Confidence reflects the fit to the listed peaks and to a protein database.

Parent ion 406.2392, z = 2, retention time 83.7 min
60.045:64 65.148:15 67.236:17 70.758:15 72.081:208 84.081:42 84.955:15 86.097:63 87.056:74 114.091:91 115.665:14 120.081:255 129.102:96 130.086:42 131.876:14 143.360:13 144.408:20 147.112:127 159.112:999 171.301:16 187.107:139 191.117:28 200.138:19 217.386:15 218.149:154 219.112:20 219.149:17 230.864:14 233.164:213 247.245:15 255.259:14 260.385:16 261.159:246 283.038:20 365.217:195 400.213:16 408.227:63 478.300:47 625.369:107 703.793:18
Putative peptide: SVFLFAK
Reliability: 95%
Molecular formula: C41H62N8O9; Matched intensity: 87%; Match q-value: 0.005; From protein: glutathione transferase (gstt1a, A0A671X715); Organism: Sparus aurata; Precursor neutral mass: 810.464 Da; Residues whose order the peaks leave open: S1-V2
Fragment annotation:
60.045 64 a1
65.148 15 n/a
67.236 17 n/a
70.758 15 n/a
72.081 208 imm V
84.081 42 imm K-NH3
84.955 15 n/a
86.097 63 imm L/I
87.056 74 n/a
114.091 91 n/a
115.665 14 n/a
120.081 255 imm F
129.102 96 y1-H2O
130.086 42 y1-NH3
131.876 14 n/a
143.360 13 n/a
144.408 20 n/a
147.112 127 y1
159.112 999 a2
171.301 16 n/a
187.107 139 b2
191.117 28 internal FA-CO
200.138 19 y2-H2O
217.386 15 n/a
218.149 154 y2
219.112 20 internal FA
219.149 17 n/a
230.864 14 n/a
233.164 213 internal FL-CO
247.245 15 n/a
255.259 14 n/a
260.385 16 n/a
261.159 246 internal FL
283.038 20 n/a
365.217 195 y3
400.213 16 n/a
408.227 63 internal FLF
478.300 47 y4
625.369 107 y5
703.793 18 n/a

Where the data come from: Material from Sparus aurata was analysed. The sample: material: liver; trial: net handling; time: 45 days. Proteolysis was carried out with trypsin. Instrument | Q Exactive.